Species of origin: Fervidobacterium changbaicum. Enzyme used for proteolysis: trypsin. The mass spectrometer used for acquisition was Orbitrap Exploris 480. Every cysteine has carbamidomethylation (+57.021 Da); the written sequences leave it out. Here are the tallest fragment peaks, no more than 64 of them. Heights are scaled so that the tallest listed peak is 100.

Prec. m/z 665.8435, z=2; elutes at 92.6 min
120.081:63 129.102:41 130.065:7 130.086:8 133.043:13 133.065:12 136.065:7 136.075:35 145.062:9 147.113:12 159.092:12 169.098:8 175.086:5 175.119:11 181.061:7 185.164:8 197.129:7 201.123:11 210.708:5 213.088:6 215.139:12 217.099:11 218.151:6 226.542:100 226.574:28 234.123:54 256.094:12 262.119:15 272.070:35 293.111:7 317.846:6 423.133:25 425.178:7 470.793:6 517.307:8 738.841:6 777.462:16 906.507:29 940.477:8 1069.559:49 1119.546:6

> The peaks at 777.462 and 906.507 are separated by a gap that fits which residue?
The difference is 129.045, which corresponds to glutamate (E), residue mass 129.043.

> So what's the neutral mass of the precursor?
1329.672 Da, from (m/z − 1.00728) × 2.

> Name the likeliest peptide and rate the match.
NFYELFQITR - 0.99

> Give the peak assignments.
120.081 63 Imm-F
129.102 41 ?
130.065 7 ?
130.086 8 ?
133.043 13 ?
133.065 12 ?
136.065 7 ?
136.075 35 Imm-Y
145.062 9 ?
147.113 12 ?
159.092 12 ?
169.098 8 ?
175.086 5 ?
175.119 11 y1
181.061 7 ?
185.164 8 ?
197.129 7 ?
201.123 11 ?
210.708 5 ?
213.088 6 ?
215.139 12 ?
217.099 11 ?
218.151 6 ?
226.542 100 ?
226.574 28 ?
234.123 54 a2
256.094 12 ?
262.119 15 b2
272.070 35 ?
293.111 7 ?
317.846 6 ?
423.133 25 ?
425.178 7 b3
470.793 6 ?
517.307 8 y4
738.841 6 ?
777.462 16 y6
906.507 29 y7
940.477 8 ?
1069.559 49 y8
1119.546 6 ?

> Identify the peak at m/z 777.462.
The signal at m/z 777.462 is annotated y6: the last 6 residues (LFQITR), charge 1+.